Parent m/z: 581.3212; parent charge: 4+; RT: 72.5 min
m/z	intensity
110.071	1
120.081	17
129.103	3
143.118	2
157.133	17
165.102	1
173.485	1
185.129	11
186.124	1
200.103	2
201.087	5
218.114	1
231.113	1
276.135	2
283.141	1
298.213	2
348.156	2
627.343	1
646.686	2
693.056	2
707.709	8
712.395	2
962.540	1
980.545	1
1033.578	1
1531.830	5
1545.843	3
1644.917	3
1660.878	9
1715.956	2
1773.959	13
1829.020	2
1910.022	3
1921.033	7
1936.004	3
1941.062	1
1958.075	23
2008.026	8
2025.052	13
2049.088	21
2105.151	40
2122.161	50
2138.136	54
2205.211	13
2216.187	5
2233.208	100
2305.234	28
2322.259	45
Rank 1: ALLDGKNVNAGGHKLGLGLEFQA
Probability: 90%
Molecular formula: C103H168N30O31; Theoretical neutral mass: 2321.2492 Da; Precursor error: +2.8 ppm; Protein's organism: Homo sapiens; Measured neutral mass: 2321.256 Da; Order taken from the database: A1-L2, G5-N7, V8-G16, L17-G18, L19-E20
Fragment ions:
110.071	1	immonium H
120.081	17	immonium F
129.103	3	?
143.118	2	?
157.133	17	a2
165.102	1	?
173.485	1	?
185.129	11	b2
186.124	1	int. GK
200.103	2	y2-H2O
201.087	5	y2-NH3
218.114	1	y2
231.113	1	?
276.135	2	int. FQ
283.141	1	?
298.213	2	b3
348.156	2	y3-NH3
627.343	1	?
646.686	2	?
693.056	2	?
707.709	8	?
712.395	2	b7
962.540	1	?
980.545	1	?
1033.578	1	?
1531.830	5	?
1545.843	3	b16
1644.917	3	?
1660.878	9	?
1715.956	2	b18
1773.959	13	?
1829.020	2	?
1910.022	3	y19
1921.033	7	?
1936.004	3	?
1941.062	1	b20-NH3
1958.075	23	b20
2008.026	8	y20-NH3
2025.052	13	y20
2049.088	21	?
2105.151	40	b21
2122.161	50	?
2138.136	54	y21
2205.211	13	a22
2216.187	5	b22-NH3
2233.208	100	b22
2305.234	28	?
2322.259	45	parent

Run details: This sample is of Homo sapiens origin. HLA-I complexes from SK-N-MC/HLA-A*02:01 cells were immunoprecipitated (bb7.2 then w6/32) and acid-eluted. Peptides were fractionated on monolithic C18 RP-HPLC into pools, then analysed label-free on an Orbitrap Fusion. Sample details: run type: fraction series; strain: SK-N-MC expressing HLA-A*02:01; material: cells; health: Ewing sarcoma; treatment: untreated; extract: HLA class I peptides (bb7.2 immunoprecipitation); fraction: 8. Was there a digestion step? No, the peptides were measured without protease treatment. Mass spectrometer: Orbitrap Fusion.